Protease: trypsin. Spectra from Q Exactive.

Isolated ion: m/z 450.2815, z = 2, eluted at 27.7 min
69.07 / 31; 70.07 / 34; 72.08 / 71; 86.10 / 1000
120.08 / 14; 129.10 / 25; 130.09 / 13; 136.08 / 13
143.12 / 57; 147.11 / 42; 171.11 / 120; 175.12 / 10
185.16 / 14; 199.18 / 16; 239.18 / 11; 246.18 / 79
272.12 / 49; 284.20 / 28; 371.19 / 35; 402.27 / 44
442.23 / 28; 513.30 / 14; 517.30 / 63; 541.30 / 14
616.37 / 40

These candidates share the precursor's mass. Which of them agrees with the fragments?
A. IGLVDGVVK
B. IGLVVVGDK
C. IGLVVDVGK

A
A count of matched b and y ions gives 7 for A, 5 for B and 5 for C.

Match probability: 0.99
Ions assigned: 147.11 -> y1 +K, 246.18 -> y2 +V, 402.27 -> y4 +GV, 517.30 -> y5 +D, 616.37 -> y6 +V, 171.11 -> b2 +IG, 284.20 -> b3 +L, 129.10 -> y1-H2O, 130.09 -> y1-NH3, 143.12 -> a2, 272.12 -> int(VDG), 371.19 -> int(VDGV), 72.08 -> immonium V, 86.10 -> immonium L/I